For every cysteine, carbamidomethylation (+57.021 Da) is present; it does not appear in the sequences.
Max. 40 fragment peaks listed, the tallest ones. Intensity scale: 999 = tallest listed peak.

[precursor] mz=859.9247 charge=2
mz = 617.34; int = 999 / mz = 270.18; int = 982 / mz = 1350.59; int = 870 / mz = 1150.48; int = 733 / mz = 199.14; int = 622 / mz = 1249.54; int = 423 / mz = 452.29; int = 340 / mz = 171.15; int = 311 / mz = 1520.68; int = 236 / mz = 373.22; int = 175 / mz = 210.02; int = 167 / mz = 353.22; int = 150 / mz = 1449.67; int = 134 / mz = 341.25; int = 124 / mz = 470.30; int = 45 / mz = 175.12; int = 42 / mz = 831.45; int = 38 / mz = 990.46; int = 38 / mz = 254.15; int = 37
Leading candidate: VVAVTVCEEDPFPTR
How sure: 0.99
PTMs: only the fixed ones
Theoretical neutral mass: 1717.8345 Da
Mass error: +0.2 ppm
Intensity explained: 92%
Cleavages seen: 9 of 14
From protein: Response regulator GacA (uvrY, Q88FJ6)
Residues: 78-92
Species: Pseudomonas putida
Precursor neutral mass: 1717.835 Da
Assignments: 171.15 is a2 | 175.12 is y1 | 199.14 is b2 | 270.18 is b3 | 373.22 is y3 | 452.29 is b5-H2O | 470.30 is b5 | 617.34 is y5 | 990.46 is y8 | 1150.48 is y9 | 1249.54 is y10 | 1350.59 is y11 | 1449.67 is y12 | 1520.68 is y13

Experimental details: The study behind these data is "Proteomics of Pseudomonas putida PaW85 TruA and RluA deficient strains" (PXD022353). The biological source of the sample is Pseudomonas putida KT2440. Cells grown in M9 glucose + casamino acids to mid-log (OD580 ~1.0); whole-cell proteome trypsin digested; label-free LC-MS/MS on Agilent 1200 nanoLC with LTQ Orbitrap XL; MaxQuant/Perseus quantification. Sample details: strain: PaW85 (KT2440 isogenic); material: whole cells; genotype: truA deletion; medium: M9 glucose + casamino acids; time: mid-log phase. The proteins were cleaved with trypsin. Analysis was carried out on LTQ Orbitrap XL.